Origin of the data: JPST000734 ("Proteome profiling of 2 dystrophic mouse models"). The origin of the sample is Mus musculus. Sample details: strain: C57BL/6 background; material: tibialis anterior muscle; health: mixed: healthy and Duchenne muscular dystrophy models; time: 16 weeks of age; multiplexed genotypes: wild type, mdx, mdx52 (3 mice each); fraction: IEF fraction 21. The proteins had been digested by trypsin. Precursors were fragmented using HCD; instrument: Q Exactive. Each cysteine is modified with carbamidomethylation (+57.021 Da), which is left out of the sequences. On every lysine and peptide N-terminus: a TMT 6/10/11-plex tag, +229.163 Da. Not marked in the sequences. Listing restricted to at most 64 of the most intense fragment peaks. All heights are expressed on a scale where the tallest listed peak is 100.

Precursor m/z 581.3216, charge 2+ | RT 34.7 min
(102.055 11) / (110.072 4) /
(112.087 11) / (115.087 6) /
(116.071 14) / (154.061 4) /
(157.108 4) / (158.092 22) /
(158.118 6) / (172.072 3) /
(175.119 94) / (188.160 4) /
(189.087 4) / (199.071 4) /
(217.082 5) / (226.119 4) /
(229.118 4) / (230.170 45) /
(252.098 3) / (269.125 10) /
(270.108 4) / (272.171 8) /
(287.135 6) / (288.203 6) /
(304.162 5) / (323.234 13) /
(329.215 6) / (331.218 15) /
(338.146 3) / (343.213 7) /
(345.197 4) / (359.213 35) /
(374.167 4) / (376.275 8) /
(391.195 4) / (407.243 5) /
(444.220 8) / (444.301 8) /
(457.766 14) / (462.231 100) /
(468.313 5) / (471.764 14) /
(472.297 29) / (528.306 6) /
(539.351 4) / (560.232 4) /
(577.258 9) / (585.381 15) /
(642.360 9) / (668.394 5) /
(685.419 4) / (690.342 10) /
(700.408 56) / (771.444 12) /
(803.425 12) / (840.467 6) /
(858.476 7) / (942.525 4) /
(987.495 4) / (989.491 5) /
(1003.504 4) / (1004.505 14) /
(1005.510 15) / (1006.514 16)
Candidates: {"ELLDASER": "99%"}
Formula: C46[13C]4H85N12[15N]O18
Monoisotopic mass: 1160.6240 Da
Precursor error: +4.0 ppm
Cleavage: one end was not made by the enzyme
Fragment annotation:
mz,ion
102.06,imm(E)
112.09,imm(R-17)
157.11,y1-18
158.09,y1-17
175.12,y1
189.09,internal SE-28
199.07,internal SE-18
217.08,internal SE
229.12,internal LD
230.17,cleaved tag
287.14,y2-17
304.16,y2
331.22,a1
359.21,b1
374.17,y3-17
391.20,y3
444.22,y4-18
444.30,a2
462.23,y4
472.30,b2
560.23,y5-17
577.26,y5
585.38,b3
690.34,y6
700.41,b4
771.44,b5
803.43,y7
840.47,b6-18
858.48,b6